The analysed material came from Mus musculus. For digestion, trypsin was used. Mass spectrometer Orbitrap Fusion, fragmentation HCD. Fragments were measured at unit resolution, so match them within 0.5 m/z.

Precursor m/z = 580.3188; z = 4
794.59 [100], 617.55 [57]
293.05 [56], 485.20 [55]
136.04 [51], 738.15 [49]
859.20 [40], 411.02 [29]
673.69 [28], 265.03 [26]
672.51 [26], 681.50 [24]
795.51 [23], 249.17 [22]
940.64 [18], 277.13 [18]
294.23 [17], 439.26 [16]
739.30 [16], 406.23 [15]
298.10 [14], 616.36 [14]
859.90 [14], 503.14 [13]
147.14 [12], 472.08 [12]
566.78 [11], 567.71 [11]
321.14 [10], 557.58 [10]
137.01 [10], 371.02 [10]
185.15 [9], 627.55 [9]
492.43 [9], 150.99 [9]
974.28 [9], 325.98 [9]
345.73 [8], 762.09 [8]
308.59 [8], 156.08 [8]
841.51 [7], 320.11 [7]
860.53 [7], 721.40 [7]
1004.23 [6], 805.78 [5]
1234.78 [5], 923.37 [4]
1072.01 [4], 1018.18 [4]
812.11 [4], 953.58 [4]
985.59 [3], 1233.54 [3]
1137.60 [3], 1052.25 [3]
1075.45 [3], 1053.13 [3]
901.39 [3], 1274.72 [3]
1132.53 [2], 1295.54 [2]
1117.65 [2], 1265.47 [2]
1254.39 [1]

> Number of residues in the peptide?
Residues: 19.

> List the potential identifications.
(pyro)-QDVIYELIQTELHHVRTLK (very high)

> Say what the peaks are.
794.59	y13^2+
617.55	y10^2+
136.04	Imm-Y
738.15	y12^2+
859.20	y14^2+
672.51	y11-18^2+
681.50	y11^2+
940.64	y15^2+
439.26	b4
298.10	a3
616.36	y5
147.14	y1
566.78	y9^2+
627.55	y15^3+
492.43	y12^3+
325.98	b3
985.59	y8-18
1233.54	y10
901.39	b15^2+
1132.53	y9

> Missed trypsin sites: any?
Yes, 1; the enzyme did not cut after R16.